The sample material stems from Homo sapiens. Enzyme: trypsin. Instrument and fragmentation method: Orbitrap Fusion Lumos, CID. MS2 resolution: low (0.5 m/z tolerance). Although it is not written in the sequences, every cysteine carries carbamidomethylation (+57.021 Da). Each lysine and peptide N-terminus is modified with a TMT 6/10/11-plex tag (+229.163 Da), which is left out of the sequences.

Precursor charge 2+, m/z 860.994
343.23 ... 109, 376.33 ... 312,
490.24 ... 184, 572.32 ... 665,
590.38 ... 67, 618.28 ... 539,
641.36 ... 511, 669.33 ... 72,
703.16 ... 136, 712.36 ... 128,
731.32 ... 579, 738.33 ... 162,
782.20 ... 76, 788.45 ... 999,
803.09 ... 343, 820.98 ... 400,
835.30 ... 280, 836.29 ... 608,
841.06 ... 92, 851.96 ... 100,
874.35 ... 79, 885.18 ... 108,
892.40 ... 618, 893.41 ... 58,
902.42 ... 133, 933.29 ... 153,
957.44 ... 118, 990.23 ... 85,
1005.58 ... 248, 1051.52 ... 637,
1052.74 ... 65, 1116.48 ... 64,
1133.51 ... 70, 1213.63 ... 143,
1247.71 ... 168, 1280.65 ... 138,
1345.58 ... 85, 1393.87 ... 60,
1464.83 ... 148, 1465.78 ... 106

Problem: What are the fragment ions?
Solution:
343.23	b1
376.33	y1
490.24	b2
572.32	y3
590.38	a3
618.28	b3
641.36	y4-H3PO4
731.32	b4
738.33	y5-H3PO4
788.45	b5
836.29	y5
851.96	precursor-H2O++
892.40	y7-H3PO4
893.41	y7-H3PO4 isotope
933.29	y6
1005.58	y8-H3PO4
1051.52	b8-H3PO4
1133.51	y9-H3PO4
1213.63	y9-H2O
1247.71	b10-H3PO4
1280.65	y10-H3PO4
1345.58	b10

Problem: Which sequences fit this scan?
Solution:
1. LFQLGPPS[+79.9663]PVK | 99%

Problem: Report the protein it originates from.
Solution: Securin (PTTG1, O95997), residues 158 to 168 (other genes whose proteins hold it: 1).

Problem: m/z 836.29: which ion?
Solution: Ion y5 is the peak at m/z 836.29: the last 5 residues (PSPVK), charge 1+.

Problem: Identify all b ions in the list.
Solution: b1, b2, b3, b4, b5 and b10.

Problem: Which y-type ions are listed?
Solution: y1, y3, y5 and y6.